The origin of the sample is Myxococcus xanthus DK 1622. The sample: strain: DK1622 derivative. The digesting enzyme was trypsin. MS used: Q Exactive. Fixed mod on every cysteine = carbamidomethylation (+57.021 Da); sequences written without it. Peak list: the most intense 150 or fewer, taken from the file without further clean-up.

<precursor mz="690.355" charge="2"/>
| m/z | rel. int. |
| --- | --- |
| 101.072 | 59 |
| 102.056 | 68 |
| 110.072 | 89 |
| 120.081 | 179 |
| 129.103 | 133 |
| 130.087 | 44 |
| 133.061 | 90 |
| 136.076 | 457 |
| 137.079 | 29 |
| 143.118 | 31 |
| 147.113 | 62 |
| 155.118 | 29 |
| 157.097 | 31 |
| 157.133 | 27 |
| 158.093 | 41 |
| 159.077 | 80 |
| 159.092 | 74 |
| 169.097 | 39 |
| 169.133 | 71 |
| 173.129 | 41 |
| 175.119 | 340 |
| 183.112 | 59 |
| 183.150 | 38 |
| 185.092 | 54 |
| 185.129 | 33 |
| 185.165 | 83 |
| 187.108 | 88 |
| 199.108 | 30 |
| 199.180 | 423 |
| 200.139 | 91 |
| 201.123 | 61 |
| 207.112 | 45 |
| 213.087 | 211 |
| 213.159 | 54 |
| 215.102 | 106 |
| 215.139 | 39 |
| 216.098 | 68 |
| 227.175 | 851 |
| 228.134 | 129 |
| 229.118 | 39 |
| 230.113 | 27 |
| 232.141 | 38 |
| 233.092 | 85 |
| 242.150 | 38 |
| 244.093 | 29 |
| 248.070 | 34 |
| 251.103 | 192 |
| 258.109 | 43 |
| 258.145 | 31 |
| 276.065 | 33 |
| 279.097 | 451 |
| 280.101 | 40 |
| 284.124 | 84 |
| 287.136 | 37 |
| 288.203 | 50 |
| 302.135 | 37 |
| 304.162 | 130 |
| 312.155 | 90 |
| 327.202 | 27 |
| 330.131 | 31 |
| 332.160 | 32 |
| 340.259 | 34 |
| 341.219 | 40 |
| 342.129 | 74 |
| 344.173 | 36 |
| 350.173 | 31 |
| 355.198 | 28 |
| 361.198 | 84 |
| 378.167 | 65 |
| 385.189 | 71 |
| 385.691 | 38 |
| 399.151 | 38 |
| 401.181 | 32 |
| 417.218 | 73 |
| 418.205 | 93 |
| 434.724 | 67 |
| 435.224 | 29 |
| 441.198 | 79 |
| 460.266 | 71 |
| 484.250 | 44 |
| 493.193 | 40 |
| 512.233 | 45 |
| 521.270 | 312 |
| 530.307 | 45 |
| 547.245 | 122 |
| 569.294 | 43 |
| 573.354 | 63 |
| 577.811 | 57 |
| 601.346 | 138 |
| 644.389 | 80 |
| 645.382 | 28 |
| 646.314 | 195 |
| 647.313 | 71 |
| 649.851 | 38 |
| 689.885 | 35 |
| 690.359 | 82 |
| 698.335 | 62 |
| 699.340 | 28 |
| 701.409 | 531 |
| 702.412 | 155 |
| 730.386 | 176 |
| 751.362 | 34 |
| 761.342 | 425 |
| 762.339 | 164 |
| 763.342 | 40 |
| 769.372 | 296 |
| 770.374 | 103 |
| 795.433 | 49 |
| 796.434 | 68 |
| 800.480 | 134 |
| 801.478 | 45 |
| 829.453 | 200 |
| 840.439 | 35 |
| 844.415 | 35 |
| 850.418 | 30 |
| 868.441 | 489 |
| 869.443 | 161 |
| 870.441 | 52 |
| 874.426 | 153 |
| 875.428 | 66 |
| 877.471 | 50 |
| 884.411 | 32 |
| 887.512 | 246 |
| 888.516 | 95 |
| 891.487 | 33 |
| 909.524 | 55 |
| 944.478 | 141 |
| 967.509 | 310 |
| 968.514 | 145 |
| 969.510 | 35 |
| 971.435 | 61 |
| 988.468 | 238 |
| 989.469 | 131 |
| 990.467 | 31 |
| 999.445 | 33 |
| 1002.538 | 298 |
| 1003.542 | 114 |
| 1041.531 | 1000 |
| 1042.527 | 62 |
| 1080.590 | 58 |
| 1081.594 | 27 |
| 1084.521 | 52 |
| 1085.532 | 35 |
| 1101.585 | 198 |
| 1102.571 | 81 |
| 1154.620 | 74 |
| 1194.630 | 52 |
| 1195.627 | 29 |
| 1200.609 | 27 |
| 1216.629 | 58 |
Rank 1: YDVDSVGAIVWR
Confidence: 90%
Cleavages seen: 11 of 11
Source protein: Penicillin acylase family protein (MXAN_2906, Q1D8A6)
Location: 610-621
Species: Myxococcus xanthus
Measured neutral mass: 1378.695 Da
Residues the ladder does not order: none
Assigned peaks:
m/z 136.08: immonium Y
m/z 137.08: immonium Y iso1
m/z 158.09: y1-NH3+
m/z 159.09: immonium W
m/z 175.12: y1+
m/z 228.13: internal VGA
m/z 242.15: internal GAI
m/z 251.10: a2+
m/z 279.10: b2+
m/z 280.10: b2+ iso1
m/z 284.12: internal VDS-H2O
m/z 302.14: internal VDS
m/z 330.13: internal DVD
m/z 341.22: internal VGAI
m/z 344.17: y2-NH3+
m/z 350.17: a3+
m/z 361.20: y2+
m/z 378.17: b3+
m/z 460.27: y3+
m/z 493.19: b4+
m/z 573.35: y4+
m/z 644.39: y5+
m/z 701.41: y6+
m/z 702.41: y6+ iso1
m/z 800.48: y7+
m/z 801.48: y7+ iso1
m/z 887.51: y8+
m/z 888.52: y8+ iso1
m/z 1002.54: y9+
m/z 1003.54: y9+ iso1
m/z 1216.63: y11+
Another precursor seems to contribute: ILIPDVEAINAGR/2 at m/z 690.90, with b2+ 227.18, y2+ 232.14, b3+ 340.26, y4+ 417.22, y5+ 530.31, y6+ 601.35, y7+ 730.39, y8+ 829.45, y9+ 944.48, y10+ 1041.53, y11+ 1154.62